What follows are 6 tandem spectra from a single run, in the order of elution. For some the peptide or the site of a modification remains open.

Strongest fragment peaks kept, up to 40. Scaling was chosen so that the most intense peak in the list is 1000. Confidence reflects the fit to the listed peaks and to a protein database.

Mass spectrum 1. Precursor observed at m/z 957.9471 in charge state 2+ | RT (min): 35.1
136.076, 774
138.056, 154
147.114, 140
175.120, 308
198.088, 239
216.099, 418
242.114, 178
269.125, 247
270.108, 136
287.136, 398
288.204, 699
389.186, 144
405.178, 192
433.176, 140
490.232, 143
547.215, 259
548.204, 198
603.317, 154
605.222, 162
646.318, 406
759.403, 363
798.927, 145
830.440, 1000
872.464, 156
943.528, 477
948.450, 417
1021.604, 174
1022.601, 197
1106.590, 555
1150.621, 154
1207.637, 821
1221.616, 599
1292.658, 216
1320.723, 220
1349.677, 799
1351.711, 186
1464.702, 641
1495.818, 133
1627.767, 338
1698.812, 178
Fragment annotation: {"Y immonium": 136.076, "y1": 175.120, "b2-H2O": 198.088, "b2": 216.099, "b3-H2O": 269.125, "b3-NH3": 270.108, "b3": 287.136, "y2": 288.204, "b4-NH3": 433.176, "b5-H2O": 547.215, "b5-NH3": 548.204, "b6-NH3": 605.222, "y5": 646.318, "y6": 759.403, "y7": 830.440, "y8": 943.528, "p-H2O++": 948.450, "y9": 1106.590, "y10": 1221.616, "y11": 1292.658, "y12": 1349.677, "y13": 1464.702, "y14": 1627.767, "y15": 1698.812}
Peptide candidates:
  QSAYDGADYIALNEDLR selected as M+1 (fairly confident, 85%)
Formula: C82H124N22O31
Matched intensity: 75%
Measured neutral mass: 1913.880 Da (M+1 peak)

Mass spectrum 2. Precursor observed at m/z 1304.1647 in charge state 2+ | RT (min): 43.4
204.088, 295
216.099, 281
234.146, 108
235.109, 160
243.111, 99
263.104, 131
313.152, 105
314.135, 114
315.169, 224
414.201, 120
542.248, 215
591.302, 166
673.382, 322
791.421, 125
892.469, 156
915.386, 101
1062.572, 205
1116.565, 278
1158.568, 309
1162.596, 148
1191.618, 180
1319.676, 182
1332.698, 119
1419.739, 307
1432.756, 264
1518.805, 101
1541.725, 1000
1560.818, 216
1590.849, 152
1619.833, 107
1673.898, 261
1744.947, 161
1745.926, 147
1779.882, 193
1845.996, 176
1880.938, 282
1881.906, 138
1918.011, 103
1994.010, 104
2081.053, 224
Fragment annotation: {"b2": 216.099, "y2": 234.146, "b3": 315.169, "y5": 591.302, "y7": 791.421, "y8": 892.469, "b9-H2O": 915.386, "y10": 1062.572, "y11": 1191.618, "y12": 1319.676, "y13": 1432.756, "y14": 1560.818, "y15": 1673.898, "y16": 1744.947, "y17": 1845.996}
Peptide candidates:
  SQVMDEATALQLQEGLTSIEEVSK selected as M+1 (confident, 99%)
Formula: C109H184N28O43S
Matched intensity: 35%
Species: Equus caballus
Measured neutral mass: 2606.315 Da (M+1 peak)

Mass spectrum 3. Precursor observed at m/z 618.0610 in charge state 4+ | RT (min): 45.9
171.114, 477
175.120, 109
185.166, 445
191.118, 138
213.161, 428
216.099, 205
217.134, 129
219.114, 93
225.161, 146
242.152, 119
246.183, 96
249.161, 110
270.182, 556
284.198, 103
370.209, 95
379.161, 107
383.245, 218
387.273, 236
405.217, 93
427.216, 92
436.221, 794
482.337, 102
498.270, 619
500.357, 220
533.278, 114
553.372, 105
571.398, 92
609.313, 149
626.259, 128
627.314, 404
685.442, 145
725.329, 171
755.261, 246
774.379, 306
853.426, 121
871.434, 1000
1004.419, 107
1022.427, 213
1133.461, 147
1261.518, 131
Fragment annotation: {"b2": 171.114, "LV-CO internal": 185.166, "AF-CO internal": 191.118, "LV internal": 213.161, "SQ internal": 216.099, "AF internal": 219.114, "LQ internal": 242.152, "y2": 246.183, "b3": 270.182, "LVA internal": 284.198, "LQQ internal": 370.209, "SQY internal": 379.161, "y3": 383.245, "QYL internal": 405.217, "y7-H2O++": 427.216, "y7++": 436.221, "b5": 482.337, "y4": 498.270, "QYLQ internal": 533.278, "b6": 553.372, "PFEDH internal": 626.259, "y5": 627.314, "PFEDHV internal": 725.329, "y6": 774.379, "y7-H2O": 853.426, "y7": 871.434, "y8-H2O": 1004.419, "y8": 1022.427, "y9-NH3": 1133.461, "y10-NH3": 1261.518}
Peptide candidates:
  GLVLVAFSQYLQQC[Trioxidation]PFEDHVK (fairly confident, 90%)
Formula: C112H169N27O34S
Error: +4.2 ppm
Matched intensity: 83%
Species: Equus caballus
Measured neutral mass: 2468.215 Da

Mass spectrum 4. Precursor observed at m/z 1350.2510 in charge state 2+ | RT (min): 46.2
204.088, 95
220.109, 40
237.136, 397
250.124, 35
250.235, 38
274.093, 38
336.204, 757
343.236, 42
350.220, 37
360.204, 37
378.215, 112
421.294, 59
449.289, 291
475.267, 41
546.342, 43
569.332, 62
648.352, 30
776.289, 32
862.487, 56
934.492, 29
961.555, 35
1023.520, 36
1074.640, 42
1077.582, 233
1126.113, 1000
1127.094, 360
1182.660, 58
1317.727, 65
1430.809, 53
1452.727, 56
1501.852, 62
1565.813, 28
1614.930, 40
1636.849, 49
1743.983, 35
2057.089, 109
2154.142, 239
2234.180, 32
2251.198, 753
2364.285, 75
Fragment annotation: {"b2": 237.136, "b3": 336.204, "HVL internal": 350.220, "a4": 421.294, "b4": 449.289, "b5": 546.342, "y5": 648.352, "y7": 862.487, "y8": 961.555, "y9": 1074.640, "y19++": 1077.582, "y20++": 1126.113, "y21++": 1182.660, "y11": 1317.727, "y12": 1430.809, "y13": 1501.852, "y14": 1614.930, "y15": 1743.983, "y18": 2057.089, "y19": 2154.142, "y20-NH3": 2234.180, "y20": 2251.198, "y21": 2364.285}
Peptide candidates:
  VHVLPPPSEELALNELVTLTC[Carbamidomethyl]LVR (confident, 99%)
Formula: C121H203N31O36S
Error: +5.4 ppm
Matched intensity: 80%
Measured neutral mass: 2698.487 Da

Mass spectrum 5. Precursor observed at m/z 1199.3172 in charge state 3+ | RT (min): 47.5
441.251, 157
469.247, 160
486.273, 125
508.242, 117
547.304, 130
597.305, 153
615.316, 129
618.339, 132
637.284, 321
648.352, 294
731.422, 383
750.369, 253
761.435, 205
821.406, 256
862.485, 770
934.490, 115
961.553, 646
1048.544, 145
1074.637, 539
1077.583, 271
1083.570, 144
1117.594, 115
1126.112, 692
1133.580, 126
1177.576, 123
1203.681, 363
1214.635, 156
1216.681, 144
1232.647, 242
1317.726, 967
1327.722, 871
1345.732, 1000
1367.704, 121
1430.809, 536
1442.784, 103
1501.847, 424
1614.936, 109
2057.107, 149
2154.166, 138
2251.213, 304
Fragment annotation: {"b4-H2O": 469.247, "PLFQ internal": 486.273, "PPPSE internal": 508.242, "y4": 547.304, "b5-H2O": 597.305, "b5": 615.316, "PQVH[Carbamidomethyl]V internal": 618.339, "PPPSEE internal": 637.284, "y5": 648.352, "PQVH[Carbamidomethyl]VL internal": 731.422, "y6": 761.435, "y7": 862.485, "y8": 961.553, "y9": 1074.637, "y19++": 1077.583, "b19++": 1083.570, "y20-NH3++": 1117.594, "y20++": 1126.112, "b9": 1133.580, "y10": 1203.681, "b10-H2O": 1214.635, "b10": 1232.647, "y11": 1317.726, "b11-H2O": 1327.722, "b11": 1345.732, "y12": 1430.809, "b12": 1442.784, "y13": 1501.847, "y14": 1614.936, "y18": 2057.107, "y19": 2154.166, "y20": 2251.213}
Peptide candidates:
  EPLFQPQVH[Carbamidomethyl]VLPPPSEELALNELVTLTC[Carbamidomethyl]LVR (leaning, 70%)
Measured neutral mass: 3594.930 Da

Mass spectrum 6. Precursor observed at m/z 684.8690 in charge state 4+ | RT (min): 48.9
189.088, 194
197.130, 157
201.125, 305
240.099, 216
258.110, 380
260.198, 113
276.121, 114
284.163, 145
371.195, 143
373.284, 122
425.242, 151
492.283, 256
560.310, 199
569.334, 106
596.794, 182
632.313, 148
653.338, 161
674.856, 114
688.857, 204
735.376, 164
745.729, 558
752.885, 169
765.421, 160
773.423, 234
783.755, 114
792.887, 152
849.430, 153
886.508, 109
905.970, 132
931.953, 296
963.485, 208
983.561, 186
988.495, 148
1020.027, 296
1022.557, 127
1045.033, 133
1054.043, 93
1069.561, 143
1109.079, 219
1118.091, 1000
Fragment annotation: {"ST internal": 189.088, "PV internal": 197.130, "b2": 201.125, "STS-H2O internal": 258.110, "y2": 260.198, "STS internal": 276.121, "b3-H2O": 284.163, "b4-H2O": 371.195, "y3": 373.284, "PVLD internal": 425.242, "y10++": 560.310, "y6": 765.421, "y14++": 792.887, "y15++": 849.430, "y16++": 905.970, "y17++": 963.485, "y18++": 1020.027, "y9": 1022.557, "y19++": 1069.561, "y20-H2O++": 1109.079, "y20++": 1118.091}
Peptide candidates:
  ISTSLPVLDLIDAIQPGSINYDLLK with a calcium ion in place of two protons (+37.947 Da) (unlocalised) (fairly confident, 90%)
Measured neutral mass: 2735.447 Da

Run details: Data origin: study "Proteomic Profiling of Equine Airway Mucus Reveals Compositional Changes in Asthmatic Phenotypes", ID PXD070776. Biological source: Equus caballus. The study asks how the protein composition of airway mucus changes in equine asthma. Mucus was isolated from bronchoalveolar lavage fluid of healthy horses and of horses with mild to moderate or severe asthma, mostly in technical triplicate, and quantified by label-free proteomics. Alcian Blue precipitation of mucus from cell-free BALF, resolubilisation, dialysis, FASP with Lys-C/trypsin digestion, C18 StageTip desalting; nano-LC (PepMap C18, 50 cm) on Q Exactive HF, data-dependent top-15, label-free quantification. Experimental condition: material: airway mucus from bronchoalveolar lavage fluid; extract: Alcian Blue precipitated mucus pellet, FASP tryptic digest. Proteolysis was carried out with trypsin. Fragment spectra were generated by HCD and measured on Q Exactive HF.